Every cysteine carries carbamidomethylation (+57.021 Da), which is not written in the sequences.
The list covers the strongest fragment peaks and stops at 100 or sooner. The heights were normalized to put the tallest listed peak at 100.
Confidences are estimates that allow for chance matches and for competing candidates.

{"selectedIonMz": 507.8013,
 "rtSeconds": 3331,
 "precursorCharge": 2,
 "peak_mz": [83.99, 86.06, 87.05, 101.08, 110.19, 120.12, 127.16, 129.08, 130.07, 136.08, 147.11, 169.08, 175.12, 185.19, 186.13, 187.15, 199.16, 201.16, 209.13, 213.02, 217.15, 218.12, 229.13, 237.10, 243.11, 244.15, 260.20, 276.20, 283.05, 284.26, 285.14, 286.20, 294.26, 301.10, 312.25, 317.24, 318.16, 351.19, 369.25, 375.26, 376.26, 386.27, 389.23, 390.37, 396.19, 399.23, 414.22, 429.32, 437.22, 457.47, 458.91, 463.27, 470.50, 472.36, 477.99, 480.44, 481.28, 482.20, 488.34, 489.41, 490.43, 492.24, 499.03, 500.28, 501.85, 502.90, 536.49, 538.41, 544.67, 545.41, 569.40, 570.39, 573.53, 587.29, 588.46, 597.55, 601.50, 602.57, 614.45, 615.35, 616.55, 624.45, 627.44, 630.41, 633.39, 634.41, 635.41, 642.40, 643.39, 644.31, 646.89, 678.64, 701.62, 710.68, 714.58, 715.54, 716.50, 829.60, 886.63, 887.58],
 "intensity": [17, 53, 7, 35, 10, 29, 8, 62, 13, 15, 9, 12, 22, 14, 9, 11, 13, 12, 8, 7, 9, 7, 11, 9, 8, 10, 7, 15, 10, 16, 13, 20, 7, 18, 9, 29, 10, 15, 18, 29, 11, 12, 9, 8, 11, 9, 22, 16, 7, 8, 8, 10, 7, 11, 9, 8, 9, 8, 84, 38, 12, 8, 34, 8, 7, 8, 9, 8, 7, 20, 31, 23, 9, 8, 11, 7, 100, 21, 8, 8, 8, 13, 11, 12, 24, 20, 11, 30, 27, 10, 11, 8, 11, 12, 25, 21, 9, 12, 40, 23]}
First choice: GAGDLLIVTR
Chance of being right: 99%
Modified residues: none
Chemical formula: C44H79N13O14
Theoretical neutral mass: 1013.5869 Da
Error: +1.1 ppm
Taxon: Toxoplasma gondii
Precursor neutral mass: 1013.588 Da
Assigned peaks: 86.06 (imm L/I), 101.08 (a2), 129.08 (b2), 175.12 (y1), 186.13 (b3), 276.20 (y2), 283.05 (b4-H2O), 301.10 (b4), 375.26 (y3), 396.19 (b5-H2O), 414.22 (b5), 488.34 (y4), 499.03 (precursor-H2O^2), 601.50 (y5), 602.57 (y5 isotope), 714.58 (y6), 829.60 (y7), 886.63 (y8), 887.58 (y8 isotope)

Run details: Sample species: Toxoplasma gondii. Protein digestion was performed with trypsin. Acquisition was done on Orbitrap Eclipse. Fragment tolerance: 0.5 m/z.